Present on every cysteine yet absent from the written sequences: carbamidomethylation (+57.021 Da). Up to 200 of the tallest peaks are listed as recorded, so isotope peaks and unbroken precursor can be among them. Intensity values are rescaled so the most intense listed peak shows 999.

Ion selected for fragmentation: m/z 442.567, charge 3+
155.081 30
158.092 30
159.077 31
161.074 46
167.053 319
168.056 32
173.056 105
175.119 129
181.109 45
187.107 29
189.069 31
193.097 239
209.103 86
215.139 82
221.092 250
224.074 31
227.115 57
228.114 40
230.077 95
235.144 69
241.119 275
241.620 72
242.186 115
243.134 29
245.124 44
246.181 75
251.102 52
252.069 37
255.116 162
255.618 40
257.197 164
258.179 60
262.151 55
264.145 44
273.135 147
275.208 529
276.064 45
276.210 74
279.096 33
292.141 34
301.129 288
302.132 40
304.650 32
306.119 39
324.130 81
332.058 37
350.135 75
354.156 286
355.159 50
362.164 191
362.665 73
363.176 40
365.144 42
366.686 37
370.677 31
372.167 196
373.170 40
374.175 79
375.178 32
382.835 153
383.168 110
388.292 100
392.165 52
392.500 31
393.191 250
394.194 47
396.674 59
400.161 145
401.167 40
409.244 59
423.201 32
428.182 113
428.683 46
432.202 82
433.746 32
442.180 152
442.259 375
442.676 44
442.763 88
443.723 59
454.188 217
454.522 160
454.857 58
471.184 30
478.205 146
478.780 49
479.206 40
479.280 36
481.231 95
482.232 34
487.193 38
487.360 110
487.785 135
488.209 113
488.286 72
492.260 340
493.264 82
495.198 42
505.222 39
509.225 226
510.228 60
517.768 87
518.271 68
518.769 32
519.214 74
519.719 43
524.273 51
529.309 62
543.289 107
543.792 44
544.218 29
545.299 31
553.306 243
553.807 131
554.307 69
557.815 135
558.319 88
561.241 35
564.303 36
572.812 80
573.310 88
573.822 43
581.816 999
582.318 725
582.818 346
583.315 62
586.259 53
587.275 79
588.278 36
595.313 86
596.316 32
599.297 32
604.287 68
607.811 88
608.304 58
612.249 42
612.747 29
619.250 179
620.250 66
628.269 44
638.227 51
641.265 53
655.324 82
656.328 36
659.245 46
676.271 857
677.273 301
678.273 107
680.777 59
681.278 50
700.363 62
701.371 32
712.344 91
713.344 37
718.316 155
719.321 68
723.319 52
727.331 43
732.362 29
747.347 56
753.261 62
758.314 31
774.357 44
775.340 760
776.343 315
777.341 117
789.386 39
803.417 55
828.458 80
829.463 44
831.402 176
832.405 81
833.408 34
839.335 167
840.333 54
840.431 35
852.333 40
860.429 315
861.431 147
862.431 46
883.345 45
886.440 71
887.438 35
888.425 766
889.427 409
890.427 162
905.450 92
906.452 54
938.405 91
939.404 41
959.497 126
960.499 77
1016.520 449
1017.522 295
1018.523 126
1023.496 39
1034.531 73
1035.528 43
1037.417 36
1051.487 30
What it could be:
1) YGMSREDVIKK, 0.99
PTMs: none
Formula: C57H96N16O18S
Matched intensity: 23%
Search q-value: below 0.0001
Source protein: D-beta-hydroxybutyrate dehydrogenase (bdh-1, Q5LRR0)
Location: 201-211
Species: Ruegeria pomeroyi
Precursor neutral mass: 1324.679 Da
Assigned peaks: 275.208 -> y(2); 388.292 -> y(3); 487.360 -> y(4); 487.785 -> y(8)++; 553.306 -> y(9)++; 581.816 -> y(10)++; 221.092 -> b(2); 839.335 -> b(7); 938.405 -> b(8); 1051.487 -> b(9); 257.197 -> y(2)-H2O; 258.179 -> y(2)-NH3; 478.780 -> y(8)-H2O++; 572.812 -> y(10)-H2O++; 193.097 -> a(2); 1023.496 -> a(9); 375.178 -> internal MSR; 432.202 -> internal GMSR; 488.209 -> internal SRED; 276.210 -> y(2) 13C; 479.280 -> y(8)-H2O++ 13C; 488.286 -> y(8)++ 13C; 553.807 -> y(9)++ 13C; 554.307 -> y(9)++ 13C2; 573.310 -> y(10)-H2O++ 13C; 582.318 -> y(10)++ 13C; 582.818 -> y(10)++ 13C2; 583.315 -> y(10)++ 13C3; 840.333 -> b(7) 13C; 939.404 -> b(8) 13C

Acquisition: Species in the dataset: Alteromonas macleodii and Ruegeria pomeroyi DSS-3. Experimental condition: strain: DSS-3; material: cells; medium: glucose + acetate. enzyme=trypsin. The instrument was Orbitrap Fusion.